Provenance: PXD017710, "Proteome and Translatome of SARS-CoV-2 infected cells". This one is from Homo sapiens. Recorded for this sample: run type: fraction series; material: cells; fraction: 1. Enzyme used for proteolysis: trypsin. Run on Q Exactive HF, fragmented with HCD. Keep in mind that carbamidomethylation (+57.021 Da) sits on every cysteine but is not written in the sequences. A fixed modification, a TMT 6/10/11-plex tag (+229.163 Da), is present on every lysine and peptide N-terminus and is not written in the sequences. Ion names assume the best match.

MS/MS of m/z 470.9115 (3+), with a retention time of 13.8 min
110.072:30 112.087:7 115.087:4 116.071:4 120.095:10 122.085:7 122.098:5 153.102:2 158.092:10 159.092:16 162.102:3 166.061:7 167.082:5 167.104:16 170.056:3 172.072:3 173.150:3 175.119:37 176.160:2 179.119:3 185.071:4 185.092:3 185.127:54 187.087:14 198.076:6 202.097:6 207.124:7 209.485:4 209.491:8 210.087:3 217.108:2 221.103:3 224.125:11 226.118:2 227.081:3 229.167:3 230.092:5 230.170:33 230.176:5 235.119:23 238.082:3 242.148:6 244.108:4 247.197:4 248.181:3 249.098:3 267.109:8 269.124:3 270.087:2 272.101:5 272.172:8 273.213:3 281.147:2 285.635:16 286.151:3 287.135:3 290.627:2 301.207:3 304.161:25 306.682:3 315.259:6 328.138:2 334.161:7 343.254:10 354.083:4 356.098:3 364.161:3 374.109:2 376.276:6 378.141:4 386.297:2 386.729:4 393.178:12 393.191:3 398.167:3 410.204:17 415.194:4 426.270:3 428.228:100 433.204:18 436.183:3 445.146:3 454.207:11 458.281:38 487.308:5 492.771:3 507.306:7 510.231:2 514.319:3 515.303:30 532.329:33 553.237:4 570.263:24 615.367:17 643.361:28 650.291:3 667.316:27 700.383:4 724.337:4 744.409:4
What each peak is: 458.281 b2; 175.119 y1; 230.170 tag ion; 110.072 Imm-H; 515.303 b3; 643.361 b4; 667.316 y5; 304.161 y2; 570.263 y4; 433.204 y3; 615.367 a4; 285.635 y4^2; 158.092 y1-NH3; 343.254 b1; 112.087 Imm-R-NH3; 334.161 y5^2; 315.259 a1; 487.308 a3; 744.409 b5; 415.194 y3-H2O; 553.237 y4-NH3; 287.135 y2-NH3; 364.161 int. PHE; 286.151 y2-H2O; 650.291 y5-NH3; 217.108 y3^2
ID: LDGQTPHEER, probability 0.99
PTMs: only the fixed ones | Calculated mass: 1409.7102 Da | Cleavages seen: 9 of 9 | Organism: Homo sapiens